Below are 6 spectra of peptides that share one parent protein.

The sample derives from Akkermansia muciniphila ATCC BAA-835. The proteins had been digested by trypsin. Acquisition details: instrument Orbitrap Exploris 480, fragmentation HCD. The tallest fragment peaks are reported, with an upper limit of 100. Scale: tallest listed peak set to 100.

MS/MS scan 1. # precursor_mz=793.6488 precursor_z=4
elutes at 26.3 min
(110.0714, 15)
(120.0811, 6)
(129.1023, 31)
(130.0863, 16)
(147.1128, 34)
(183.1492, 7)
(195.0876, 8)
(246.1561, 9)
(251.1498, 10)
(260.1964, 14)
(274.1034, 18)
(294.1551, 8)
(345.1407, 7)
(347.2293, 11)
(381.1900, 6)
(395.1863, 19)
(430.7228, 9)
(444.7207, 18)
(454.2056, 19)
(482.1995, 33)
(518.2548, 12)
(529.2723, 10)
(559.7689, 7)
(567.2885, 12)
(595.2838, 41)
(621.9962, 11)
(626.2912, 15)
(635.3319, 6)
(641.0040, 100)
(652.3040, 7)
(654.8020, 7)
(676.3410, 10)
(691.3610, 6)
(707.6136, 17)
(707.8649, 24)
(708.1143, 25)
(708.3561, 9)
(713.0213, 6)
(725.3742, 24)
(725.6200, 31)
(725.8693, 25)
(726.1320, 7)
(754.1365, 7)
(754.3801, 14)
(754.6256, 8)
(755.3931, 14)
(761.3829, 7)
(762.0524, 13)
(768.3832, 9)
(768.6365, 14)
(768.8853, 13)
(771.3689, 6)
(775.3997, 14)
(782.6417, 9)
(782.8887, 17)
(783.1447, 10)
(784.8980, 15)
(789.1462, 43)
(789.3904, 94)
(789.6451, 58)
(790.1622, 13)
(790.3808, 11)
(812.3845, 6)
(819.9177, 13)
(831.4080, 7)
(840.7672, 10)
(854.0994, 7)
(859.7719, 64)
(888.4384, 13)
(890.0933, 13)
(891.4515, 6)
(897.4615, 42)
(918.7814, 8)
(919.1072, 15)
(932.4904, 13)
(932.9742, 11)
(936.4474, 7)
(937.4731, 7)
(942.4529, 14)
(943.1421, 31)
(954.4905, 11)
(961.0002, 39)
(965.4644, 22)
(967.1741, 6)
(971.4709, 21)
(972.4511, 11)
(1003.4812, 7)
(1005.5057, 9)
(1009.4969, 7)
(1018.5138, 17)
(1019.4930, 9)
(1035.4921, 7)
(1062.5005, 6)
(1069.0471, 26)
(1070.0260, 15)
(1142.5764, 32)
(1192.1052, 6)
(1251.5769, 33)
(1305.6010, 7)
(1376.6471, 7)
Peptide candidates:
#1 TGDAHLGHVFTDGPKEQGGLRYCINSASLK 0.99
Labelled peaks:
| m/z | ion |
|---|---|
| 110.0714 | imm(H) |
| 120.0811 | imm(F) |
| 129.1023 | y1-H2O |
| 130.0863 | y1-NH3 |
| 147.1128 | y1 |
| 195.0876 | int GH |
| 251.1498 | int HL |
| 260.1964 | y2 |
| 274.1034 | b3 |
| 294.1551 | int GHV |
| 345.1407 | b4 |
| 347.2293 | y3 |
| 395.1863 | b8++ |
| 444.7207 | b9++ |
| 454.2056 | a5 |
| 482.1995 | b5 |
| 518.2548 | b10++ |
| 559.7689 | b11-H2O++ |
| 567.2885 | a6 |
| 595.2838 | b6 |
| 621.9962 | y17+++ |
| 626.2912 | b12++ |
| 641.0040 | y18+++ |
| 652.3040 | b7 |
| 654.8020 | b13++ |
| 691.3610 | y13++ |
| 713.0213 | y20+++ |
| 725.3742 | y27++++ |
| 725.6200 | y27++++ iso1 |
| 725.8693 | y27++++ iso2 |
| 755.3931 | y14++ |
| 762.0524 | y21+++ |
| 768.3832 | y29++++ |
| 768.6365 | y29++++ iso1 |
| 768.8853 | y29++++ iso2 |
| 789.1462 | parent-H2O++++ |
| 789.3904 | parent-NH3++++ |
| 789.6451 | parent-NH3++++ iso1 |
| 819.9177 | y15++ |
| 840.7672 | y23+++ |
| 859.7719 | y24+++ |
| 888.4384 | b9 |
| 897.4615 | y25+++ |
| 918.7814 | b26+++ |
| 932.4904 | y17++ |
| 942.4529 | b27+++ |
| 943.1421 | y26+++ |
| 961.0002 | y18++ |
| 971.4709 | b28+++ |
| 1009.4969 | b20++ |
| 1018.5138 | y19++ |
| 1035.4921 | b10 |
| 1069.0471 | y20++ |
| 1142.5764 | y21++ |
| 1192.1052 | y22++ |
| 1251.5769 | b12 |

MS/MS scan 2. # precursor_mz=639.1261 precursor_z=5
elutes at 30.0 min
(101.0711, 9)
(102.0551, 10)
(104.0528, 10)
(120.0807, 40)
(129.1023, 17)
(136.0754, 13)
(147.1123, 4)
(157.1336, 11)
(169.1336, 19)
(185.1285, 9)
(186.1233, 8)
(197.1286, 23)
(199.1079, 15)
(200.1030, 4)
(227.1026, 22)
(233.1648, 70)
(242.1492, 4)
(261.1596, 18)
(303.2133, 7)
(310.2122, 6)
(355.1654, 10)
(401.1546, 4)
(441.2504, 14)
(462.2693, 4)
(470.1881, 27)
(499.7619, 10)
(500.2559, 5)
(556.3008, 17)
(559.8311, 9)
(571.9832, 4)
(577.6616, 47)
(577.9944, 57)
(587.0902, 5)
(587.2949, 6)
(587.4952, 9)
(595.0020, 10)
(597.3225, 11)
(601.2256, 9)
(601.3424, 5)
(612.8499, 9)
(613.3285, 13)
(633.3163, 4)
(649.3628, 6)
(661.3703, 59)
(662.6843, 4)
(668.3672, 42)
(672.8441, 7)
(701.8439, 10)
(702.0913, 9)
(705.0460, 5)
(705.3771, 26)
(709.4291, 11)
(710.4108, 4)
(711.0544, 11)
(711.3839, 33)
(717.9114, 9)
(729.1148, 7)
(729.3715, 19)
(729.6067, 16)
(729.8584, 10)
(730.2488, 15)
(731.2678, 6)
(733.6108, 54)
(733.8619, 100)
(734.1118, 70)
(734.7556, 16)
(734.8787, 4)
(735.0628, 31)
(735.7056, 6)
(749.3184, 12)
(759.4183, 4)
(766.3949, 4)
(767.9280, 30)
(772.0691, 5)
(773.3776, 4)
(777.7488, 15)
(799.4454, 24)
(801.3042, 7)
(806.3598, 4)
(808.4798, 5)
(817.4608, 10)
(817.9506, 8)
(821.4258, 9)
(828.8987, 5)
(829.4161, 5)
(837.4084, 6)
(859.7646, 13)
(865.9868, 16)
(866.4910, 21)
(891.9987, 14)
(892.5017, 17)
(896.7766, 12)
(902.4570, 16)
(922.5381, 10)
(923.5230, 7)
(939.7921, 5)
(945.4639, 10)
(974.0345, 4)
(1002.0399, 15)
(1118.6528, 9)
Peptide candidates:
#1 FIPEQDMEAQGYGKYLPLLHREGTDRK 0.99
Labelled peaks:
| m/z | ion |
|---|---|
| 101.0711 | imm(Q) |
| 102.0551 | imm(E) |
| 104.0528 | imm(M) |
| 120.0807 | imm(F) |
| 129.1023 | y1-H2O |
| 136.0754 | imm(Y) |
| 147.1123 | y1 |
| 233.1648 | a2 |
| 261.1596 | b2 |
| 303.2133 | y2 |
| 441.2504 | y11+++ |
| 462.2693 | int GKYL |
| 470.1881 | int PEQD |
| 499.7619 | y8++ |
| 556.3008 | y9++ |
| 587.0902 | y25^5 |
| 587.2949 | y25^5 iso1 |
| 587.4952 | y25^5 iso2 |
| 595.0020 | y15+++ |
| 601.2256 | int PEQDM |
| 612.8499 | y10++ |
| 649.3628 | y16+++ |
| 661.3703 | y11++ |
| 668.3672 | y17+++ |
| 711.0544 | y18+++ |
| 717.9114 | y12++ |
| 777.7488 | y20+++ |
| 799.4454 | y13++ |
| 821.4258 | y21+++ |
| 859.7646 | y22+++ |
| 891.9987 | y15++ |
| 892.5017 | y15++ iso1 |
| 902.4570 | y23+++ |
| 945.4639 | y24+++ |
| 1002.0399 | y17++ |

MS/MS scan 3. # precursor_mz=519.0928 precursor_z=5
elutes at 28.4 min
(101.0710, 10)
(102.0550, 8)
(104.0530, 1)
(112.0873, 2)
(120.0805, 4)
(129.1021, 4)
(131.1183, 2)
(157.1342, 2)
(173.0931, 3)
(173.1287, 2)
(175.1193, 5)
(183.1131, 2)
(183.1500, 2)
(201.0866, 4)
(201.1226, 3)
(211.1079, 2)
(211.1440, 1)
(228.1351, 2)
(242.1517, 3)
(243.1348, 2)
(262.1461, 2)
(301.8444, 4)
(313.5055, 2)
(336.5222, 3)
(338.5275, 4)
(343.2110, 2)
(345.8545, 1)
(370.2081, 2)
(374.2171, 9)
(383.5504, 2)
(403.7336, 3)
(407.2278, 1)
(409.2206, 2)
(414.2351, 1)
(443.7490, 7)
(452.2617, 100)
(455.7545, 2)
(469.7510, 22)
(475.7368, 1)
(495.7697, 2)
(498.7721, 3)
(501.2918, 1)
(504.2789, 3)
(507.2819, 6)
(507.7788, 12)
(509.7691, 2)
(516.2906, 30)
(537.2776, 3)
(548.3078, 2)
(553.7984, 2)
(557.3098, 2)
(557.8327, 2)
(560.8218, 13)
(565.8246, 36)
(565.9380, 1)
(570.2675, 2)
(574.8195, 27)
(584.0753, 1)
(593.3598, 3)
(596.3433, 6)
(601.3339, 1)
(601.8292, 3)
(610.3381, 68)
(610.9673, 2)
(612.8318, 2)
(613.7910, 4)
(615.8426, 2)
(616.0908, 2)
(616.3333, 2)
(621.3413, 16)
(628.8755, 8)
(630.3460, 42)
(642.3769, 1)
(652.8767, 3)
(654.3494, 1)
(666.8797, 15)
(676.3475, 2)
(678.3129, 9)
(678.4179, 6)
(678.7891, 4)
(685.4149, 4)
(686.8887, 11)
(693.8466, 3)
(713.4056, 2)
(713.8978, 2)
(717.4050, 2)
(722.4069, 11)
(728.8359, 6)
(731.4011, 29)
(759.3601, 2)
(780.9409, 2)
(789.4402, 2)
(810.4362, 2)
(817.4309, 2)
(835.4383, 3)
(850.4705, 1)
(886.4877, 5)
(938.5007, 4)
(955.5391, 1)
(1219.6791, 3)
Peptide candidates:
#1 LQQHFRQPLAIEVQPLRQFSR 0.99
Labelled peaks:
| m/z | ion |
|---|---|
| 101.0710 | imm(Q) |
| 102.0550 | imm(E) |
| 112.0873 | imm(R-NH3) |
| 120.0805 | imm(F) |
| 175.1193 | y1 |
| 183.1500 | int PL-CO |
| 211.1440 | int PL |
| 228.1351 | int VQ |
| 242.1517 | b2 |
| 243.1348 | int IE |
| 301.8444 | y7+++ |
| 313.5055 | b7+++ |
| 345.8545 | b8+++ |
| 370.2081 | b3 |
| 383.5504 | b9+++ |
| 403.7336 | y6++ |
| 407.2278 | b10+++ |
| 409.2206 | y3 |
| 443.7490 | y7-NH3++ |
| 452.2617 | y7++ |
| 469.7510 | b7++ |
| 507.2819 | y8-H2O++ |
| 507.7788 | y8-NH3++ |
| 509.7691 | b8-NH3++ |
| 516.2906 | y8++ |
| 537.2776 | y4 |
| 557.3098 | y9-NH3++ |
| 565.8246 | y9++ |
| 574.8195 | b9++ |
| 601.3339 | b10-H2O++ |
| 601.8292 | b10-NH3++ |
| 610.3381 | b10++ |
| 621.3413 | y10-H2O++ |
| 630.3460 | y10++ |
| 666.8797 | b11++ |
| 676.3475 | y5-NH3 |
| 686.8887 | y11++ |
| 713.4056 | y12-H2O++ |
| 713.8978 | y12-NH3++ |
| 722.4069 | y12++ |
| 731.4011 | b12++ |
| 780.9409 | b13++ |
| 789.4402 | y6-NH3 |
| 810.4362 | b6 |
| 886.4877 | y7-NH3 |
| 938.5007 | b7 |
| 1219.6791 | b10 |

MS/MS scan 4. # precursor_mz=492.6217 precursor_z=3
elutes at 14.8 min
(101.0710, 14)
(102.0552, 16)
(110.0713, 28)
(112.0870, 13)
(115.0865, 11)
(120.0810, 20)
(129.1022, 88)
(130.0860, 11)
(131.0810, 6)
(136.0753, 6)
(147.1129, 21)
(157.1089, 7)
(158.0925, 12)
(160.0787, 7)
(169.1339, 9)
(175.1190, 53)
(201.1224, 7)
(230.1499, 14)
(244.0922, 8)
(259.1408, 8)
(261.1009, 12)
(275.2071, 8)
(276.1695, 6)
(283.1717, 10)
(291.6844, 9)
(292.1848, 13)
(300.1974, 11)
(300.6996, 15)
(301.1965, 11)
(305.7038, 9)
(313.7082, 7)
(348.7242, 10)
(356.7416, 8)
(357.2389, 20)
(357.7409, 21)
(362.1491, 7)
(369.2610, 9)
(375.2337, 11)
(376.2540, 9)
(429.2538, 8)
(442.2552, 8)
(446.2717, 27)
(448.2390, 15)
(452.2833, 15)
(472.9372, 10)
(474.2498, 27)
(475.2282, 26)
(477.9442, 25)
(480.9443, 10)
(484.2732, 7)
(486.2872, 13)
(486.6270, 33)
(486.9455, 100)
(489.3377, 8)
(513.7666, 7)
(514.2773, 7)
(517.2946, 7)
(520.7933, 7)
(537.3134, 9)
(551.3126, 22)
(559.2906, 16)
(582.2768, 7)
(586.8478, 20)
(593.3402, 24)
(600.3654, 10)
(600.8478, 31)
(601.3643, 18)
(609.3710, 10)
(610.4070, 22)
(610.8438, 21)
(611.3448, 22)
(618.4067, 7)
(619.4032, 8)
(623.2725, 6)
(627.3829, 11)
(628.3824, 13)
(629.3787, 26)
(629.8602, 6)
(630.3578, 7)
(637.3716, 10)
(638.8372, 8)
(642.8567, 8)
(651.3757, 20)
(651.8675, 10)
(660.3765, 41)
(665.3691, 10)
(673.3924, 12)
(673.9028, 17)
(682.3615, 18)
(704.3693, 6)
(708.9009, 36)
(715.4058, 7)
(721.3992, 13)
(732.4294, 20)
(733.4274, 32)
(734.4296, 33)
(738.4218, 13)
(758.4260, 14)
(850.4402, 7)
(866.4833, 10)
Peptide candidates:
#1 RVLTREQFAVTR 0.99
Labelled peaks:
| m/z | ion |
|---|---|
| 101.0710 | imm(Q) |
| 102.0552 | imm(E) |
| 112.0870 | imm(R-NH3) |
| 120.0810 | b2-NH3++ |
| 157.1089 | y1-H2O |
| 158.0925 | y1-NH3 |
| 175.1190 | y1 |
| 259.1408 | y2-NH3 |
| 276.1695 | y2 |
| 313.7082 | b5++ |
| 369.2610 | b3 |
| 375.2337 | y3 |
| 442.2552 | b7++ |
| 446.2717 | y4 |
| 486.9455 | parent-NH3+++ |
| 551.3126 | b9++ |
| 593.3402 | y5 |
| 600.8478 | b10++ |
| 610.8438 | y10++ |
| 611.3448 | y10++ iso1 |
| 642.8567 | b11-NH3++ |
| 651.3757 | b11++ |
| 651.8675 | y11-NH3++ |
| 660.3765 | y11++ |
| 704.3693 | y6-NH3 |
| 721.3992 | y6 |
| 738.4218 | b6-NH3 |
| 850.4402 | y7 |
| 866.4833 | b7-NH3 |
Likely interfering peptide: KKEQLIDQLTKK [z=3] - y1 147.1129, y2 275.2071, y3 376.2540, y4 489.3377, b5 627.3829, y6 732.4294

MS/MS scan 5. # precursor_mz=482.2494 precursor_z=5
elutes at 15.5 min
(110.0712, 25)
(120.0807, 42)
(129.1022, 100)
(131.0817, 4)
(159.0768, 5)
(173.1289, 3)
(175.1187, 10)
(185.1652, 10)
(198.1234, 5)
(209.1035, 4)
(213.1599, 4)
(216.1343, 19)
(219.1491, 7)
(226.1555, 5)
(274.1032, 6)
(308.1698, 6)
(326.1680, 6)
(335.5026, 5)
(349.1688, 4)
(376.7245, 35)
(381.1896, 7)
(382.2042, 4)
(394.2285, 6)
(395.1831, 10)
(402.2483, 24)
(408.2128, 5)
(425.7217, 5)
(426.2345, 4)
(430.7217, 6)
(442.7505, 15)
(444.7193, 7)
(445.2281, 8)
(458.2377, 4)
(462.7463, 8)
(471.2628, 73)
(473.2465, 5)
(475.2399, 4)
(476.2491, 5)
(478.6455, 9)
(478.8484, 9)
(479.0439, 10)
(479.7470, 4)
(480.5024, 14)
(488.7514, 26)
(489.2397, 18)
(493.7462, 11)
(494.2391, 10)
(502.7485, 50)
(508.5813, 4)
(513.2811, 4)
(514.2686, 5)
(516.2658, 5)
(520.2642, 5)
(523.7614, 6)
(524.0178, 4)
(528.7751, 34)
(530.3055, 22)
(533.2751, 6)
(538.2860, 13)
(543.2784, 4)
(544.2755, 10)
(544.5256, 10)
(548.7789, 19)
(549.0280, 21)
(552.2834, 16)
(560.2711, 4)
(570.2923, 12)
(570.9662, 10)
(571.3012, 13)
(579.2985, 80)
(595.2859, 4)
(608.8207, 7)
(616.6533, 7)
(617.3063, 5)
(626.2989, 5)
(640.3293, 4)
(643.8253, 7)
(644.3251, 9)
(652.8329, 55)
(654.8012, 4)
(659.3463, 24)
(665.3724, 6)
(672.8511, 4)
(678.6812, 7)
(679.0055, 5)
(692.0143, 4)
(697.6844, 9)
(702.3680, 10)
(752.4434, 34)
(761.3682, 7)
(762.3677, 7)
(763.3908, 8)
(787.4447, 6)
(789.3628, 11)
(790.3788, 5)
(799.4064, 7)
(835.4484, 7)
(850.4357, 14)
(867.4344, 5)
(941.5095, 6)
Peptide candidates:
#1 SKTGDAHLGHVFTDGPKEQGGLR 0.99
Labelled peaks:
| m/z | ion |
|---|---|
| 110.0712 | imm(H) |
| 120.0807 | imm(F) |
| 131.0817 | int TG-CO |
| 159.0768 | int TG |
| 175.1187 | y1 |
| 198.1234 | b2-H2O |
| 209.1035 | int AH |
| 216.1343 | b2 |
| 226.1555 | int PK |
| 274.1032 | int TGD |
| 308.1698 | int HLG |
| 335.5026 | b10+++ |
| 349.1688 | b7++ |
| 394.2285 | y7++ |
| 402.2483 | y4 |
| 442.7505 | y8++ |
| 445.2281 | int HLGH |
| 462.7463 | y9-NH3++ |
| 471.2628 | y9++ |
| 478.6455 | parent-H2O^5 |
| 478.8484 | parent-NH3^5 |
| 493.7462 | b10-H2O++ |
| 494.2391 | b10-NH3++ |
| 502.7485 | b10++ |
| 508.5813 | b15+++ |
| 513.2811 | y5-NH3 |
| 514.2686 | y14+++ |
| 520.2642 | y10-NH3++ |
| 528.7751 | y10++ |
| 530.3055 | y5 |
| 533.2751 | y15+++ |
| 543.2784 | b11-H2O++ |
| 552.2834 | b11++ |
| 560.2711 | b6 |
| 570.2923 | y11-H2O++ |
| 570.9662 | y16+++ |
| 571.3012 | y16+++ iso1 |
| 579.2985 | y11++ |
| 616.6533 | y17+++ |
| 617.3063 | b12-NH3++ |
| 640.3293 | y18+++ |
| 643.8253 | y12-H2O++ |
| 644.3251 | y12-NH3++ |
| 652.8329 | y12++ |
| 659.3463 | y6 |
| 678.6812 | y19+++ |
| 697.6844 | y20+++ |
| 702.3680 | y13++ |
| 762.3677 | b15++ |
| 787.4447 | y7 |
| 799.4064 | y15++ |
| 867.4344 | b9 |
| 941.5095 | y9 |

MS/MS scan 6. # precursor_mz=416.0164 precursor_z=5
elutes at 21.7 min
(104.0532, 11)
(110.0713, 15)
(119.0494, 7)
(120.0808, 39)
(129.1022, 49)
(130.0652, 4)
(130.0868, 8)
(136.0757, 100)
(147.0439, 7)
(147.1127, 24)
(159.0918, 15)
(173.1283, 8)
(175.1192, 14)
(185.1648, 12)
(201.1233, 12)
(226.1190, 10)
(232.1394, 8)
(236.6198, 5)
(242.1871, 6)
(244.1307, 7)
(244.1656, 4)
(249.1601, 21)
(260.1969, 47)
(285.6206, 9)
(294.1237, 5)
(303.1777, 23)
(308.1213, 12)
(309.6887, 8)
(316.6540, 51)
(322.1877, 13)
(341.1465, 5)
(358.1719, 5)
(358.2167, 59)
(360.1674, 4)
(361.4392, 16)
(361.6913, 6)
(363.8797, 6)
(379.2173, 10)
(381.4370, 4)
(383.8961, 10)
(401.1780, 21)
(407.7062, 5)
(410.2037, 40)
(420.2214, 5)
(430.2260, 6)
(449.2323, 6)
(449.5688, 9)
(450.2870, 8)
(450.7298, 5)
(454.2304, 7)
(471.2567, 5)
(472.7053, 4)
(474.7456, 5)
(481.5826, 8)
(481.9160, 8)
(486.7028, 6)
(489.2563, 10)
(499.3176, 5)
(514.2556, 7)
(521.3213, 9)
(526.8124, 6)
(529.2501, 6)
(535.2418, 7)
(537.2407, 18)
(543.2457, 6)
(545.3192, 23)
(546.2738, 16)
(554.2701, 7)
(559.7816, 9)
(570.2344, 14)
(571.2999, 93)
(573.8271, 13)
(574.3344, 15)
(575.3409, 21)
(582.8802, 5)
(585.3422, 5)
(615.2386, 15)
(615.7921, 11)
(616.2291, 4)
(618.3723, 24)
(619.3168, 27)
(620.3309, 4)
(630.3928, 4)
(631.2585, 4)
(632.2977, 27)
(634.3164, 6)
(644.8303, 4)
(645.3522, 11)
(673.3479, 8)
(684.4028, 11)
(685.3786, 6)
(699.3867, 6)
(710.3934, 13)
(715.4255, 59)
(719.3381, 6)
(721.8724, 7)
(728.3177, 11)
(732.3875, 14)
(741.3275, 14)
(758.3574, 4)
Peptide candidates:
#1 YLDKNPGGYCHIPPAKFR 0.99
Labelled peaks:
| m/z | ion |
|---|---|
| 110.0713 | imm(H) |
| 120.0808 | imm(F) |
| 136.0757 | imm(Y) |
| 175.1192 | y1 |
| 249.1601 | a2 |
| 309.6887 | y5++ |
| 322.1877 | y2 |
| 358.1719 | int DKN |
| 358.2167 | y6++ |
| 430.2260 | y11+++ |
| 449.2323 | y12+++ |
| 449.5688 | y12+++ iso1 |
| 450.2870 | y3 |
| 471.2567 | int LDKN |
| 481.5826 | y13+++ |
| 481.9160 | y13+++ iso1 |
| 521.3213 | y4 |
| 615.2386 | int PGGYCH |
| 618.3723 | y5 |
| 634.3164 | b5 |
| 644.8303 | y11++ |
| 673.3479 | y12++ |
| 715.4255 | y6 |
| 721.8724 | y13++ |

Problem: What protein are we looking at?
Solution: Multifunctional fusion protein (msrB, B2UQK3).

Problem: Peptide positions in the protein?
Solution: LQQHFRQPLAIEVQPLRQFSR (163-183), YLDKNPGGYCHIPPAKFR (191-208), RVLTREQFAVTR (230-241), SKTGDAHLGHVFTDGPKEQGGLR (313-335), TGDAHLGHVFTDGPKEQGGLRYCINSASLK (315-344), FIPEQDMEAQGYGKYLPLLHREGTDRK (345-371).

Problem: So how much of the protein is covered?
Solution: They account for 110 of the protein's 375 residues (29%).